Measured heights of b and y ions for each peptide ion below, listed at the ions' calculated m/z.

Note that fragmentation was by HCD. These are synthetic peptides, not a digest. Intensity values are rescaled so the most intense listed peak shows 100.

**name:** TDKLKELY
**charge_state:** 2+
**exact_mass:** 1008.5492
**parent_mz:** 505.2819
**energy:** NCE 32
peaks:
* pic 182.081 / 100 y1
* pic 217.082 / 20 b2
* pic 295.165 / 16 y2
* pic 345.177 / 9 b3
* pic 358.203 / 9 b6++
* pic 397.245 / 23 y6++
* pic 414.745 / 20 b7++
* pic 454.758 / 14 y7++
* pic 458.261 / 20 b4
* pic 552.303 / 20 y4
* pic 586.356 / 5 b5
* pic 665.387 / 25 y5
* pic 715.398 / 20 b6
* pic 793.482 / 27 y6
* pic 828.483 / 20 b7
* pic 908.509 / 7 y7
END

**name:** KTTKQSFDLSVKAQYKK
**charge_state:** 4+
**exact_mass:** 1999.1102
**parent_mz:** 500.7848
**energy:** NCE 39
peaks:
* pic 147.113 / 100 y1
* pic 213.127 / 15 y5+++
* pic 230.150 / 54 b2
* pic 275.208 / 46 y2
* pic 331.198 / 23 b3
* pic 383.235 / 23 y6++
* pic 432.769 / 8 y7++
* pic 438.271 / 38 y3
* pic 468.743 / 8 b8++
* pic 476.285 / 23 y8++
* pic 532.827 / 23 y9++
* pic 566.330 / 15 y4
* pic 590.340 / 23 y10++
* pic 637.367 / 85 y5
* pic 707.390 / 8 y12++
* pic 765.462 / 54 y6
* pic 864.530 / 15 y7
* pic 951.562 / 31 y8
END

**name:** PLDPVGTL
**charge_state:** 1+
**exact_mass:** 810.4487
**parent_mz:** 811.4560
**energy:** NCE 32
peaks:
* pic 211.144 / 14 b2
* pic 290.171 / 8 y3
* pic 326.171 / 100 b3
* pic 423.224 / 25 b4
* pic 486.292 / 95 y5
* pic 522.292 / 26 b5
* pic 579.314 / 17 b6
* pic 601.319 / 16 y6
* pic 680.361 / 16 b7
END

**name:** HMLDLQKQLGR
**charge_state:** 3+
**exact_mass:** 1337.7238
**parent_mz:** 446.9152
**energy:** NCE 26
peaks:
* pic 175.119 / 10 y1
* pic 232.140 / 22 y2
* pic 237.145 / 3 y4++
* pic 269.107 / 42 b2
* pic 301.193 / 25 y5++
* pic 345.224 / 41 y3
* pic 365.222 / 3 y6++
* pic 382.191 / 8 b3
* pic 421.764 / 49 y7++
* pic 473.283 / 100 y4
* pic 479.277 / 11 y8++
* pic 497.218 / 84 b4
* pic 497.761 / 3 b8++
* pic 535.819 / 40 y9++
* pic 554.303 / 4 b9++
* pic 610.302 / 51 b5
* pic 729.437 / 15 y6
* pic 738.360 / 34 b6
* pic 866.455 / 10 b7
* pic 957.548 / 7 y8
END

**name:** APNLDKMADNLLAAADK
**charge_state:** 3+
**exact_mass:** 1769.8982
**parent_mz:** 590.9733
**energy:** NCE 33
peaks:
* pic 147.113 / 35 y1
* pic 169.097 / 20 b2
* pic 262.140 / 34 y2
* pic 283.140 / 11 b3
* pic 333.177 / 30 y3
* pic 385.697 / 4 b7++
* pic 396.224 / 6 b4
* pic 404.214 / 41 y4
* pic 475.251 / 100 y5
* pic 478.729 / 6 b9++
* pic 511.251 / 7 b5
* pic 535.750 / 5 b10++
* pic 588.335 / 98 y6
* pic 592.292 / 6 b11++
* pic 630.834 / 9 y12++
* pic 639.346 / 3 b6
* pic 684.353 / 4 b13++
* pic 688.348 / 19 y13++
* pic 701.419 / 22 y7
* pic 744.890 / 17 y14++
* pic 755.390 / 3 b15++
* pic 770.387 / 10 b7
* pic 801.911 / 31 y15++
* pic 815.462 / 12 y8
* pic 841.424 / 6 b8
* pic 850.438 / 4 y16++
* pic 930.489 / 12 y9
* pic 956.451 / 6 b9
* pic 1001.526 / 19 y10
* pic 1070.494 / 12 b10
* pic 1132.567 / 20 y11
* pic 1183.578 / 5 b11
* pic 1260.662 / 3 y12
* pic 1375.689 / 5 y13
END